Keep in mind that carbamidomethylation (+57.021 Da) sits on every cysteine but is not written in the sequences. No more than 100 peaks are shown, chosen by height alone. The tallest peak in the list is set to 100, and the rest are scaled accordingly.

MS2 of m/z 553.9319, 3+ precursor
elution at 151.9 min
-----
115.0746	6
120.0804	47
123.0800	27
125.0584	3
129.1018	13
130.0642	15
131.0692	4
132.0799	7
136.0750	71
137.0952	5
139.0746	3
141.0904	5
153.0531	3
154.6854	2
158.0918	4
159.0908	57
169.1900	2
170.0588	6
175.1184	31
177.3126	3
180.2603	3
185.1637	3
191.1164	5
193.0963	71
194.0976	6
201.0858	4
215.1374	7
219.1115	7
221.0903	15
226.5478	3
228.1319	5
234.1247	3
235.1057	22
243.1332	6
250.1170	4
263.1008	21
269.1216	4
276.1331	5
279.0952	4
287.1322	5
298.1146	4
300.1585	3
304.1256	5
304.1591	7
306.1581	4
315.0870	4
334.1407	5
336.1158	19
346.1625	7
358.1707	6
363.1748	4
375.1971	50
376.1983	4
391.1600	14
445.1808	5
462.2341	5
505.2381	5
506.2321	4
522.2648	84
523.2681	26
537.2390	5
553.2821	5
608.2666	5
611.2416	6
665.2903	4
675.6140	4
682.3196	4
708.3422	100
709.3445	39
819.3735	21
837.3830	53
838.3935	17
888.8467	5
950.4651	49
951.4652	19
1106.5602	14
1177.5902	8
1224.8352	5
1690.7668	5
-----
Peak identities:
175.1184  y1
304.1591  y2
375.1971  y3
522.2648  y4
708.3422  y5
837.3830  y6
950.4651  y7
1106.5602  y9
1177.5902  y10
221.0903  b2
336.1158  b3
611.2416  b6
158.0918  y1-NH3
287.1322  y2-NH3
358.1707  y3-NH3
505.2381  y4-NH3
346.1625  y5-NH3++
819.3735  y6-H2O
193.0963  a2
191.1164  internal FA-CO
201.0858  internal AE
215.1374  internal LE-CO
219.1115  internal FA
228.1319  internal AGV
235.1057  internal DF-CO
243.1332  internal LE
263.1008  internal DF
276.1331  internal FAG
279.0952  internal YD
391.1600  internal DFAG
120.0804  Imm-F
136.0750  Imm-Y
159.0908  Imm-W
194.0976  a2 iso1
376.1983  y3 iso1
523.2681  y4 iso1
709.3445  y5 iso1
838.3935  y6 iso1
951.4652  y7 iso1
Match: GYDFAGVLEWFAER - confident
Molecular formula: C79H106N18O22 | Explained intensity: 82% | Backbone bonds with an ion: 12 of 13 | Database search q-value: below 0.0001 | Protein: EHD1 (MEDL_68841, A0A8S3VHX9) | Residues the ladder does not order: G1-Y2

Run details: Organism(s): Mytilus edulis. Experimental condition: material: digestive gland mitochondria; extract: phosphoprotein enrichment; treatment: normoxic control. Protease used: trypsin. For these measurements the instrument was Q Exactive.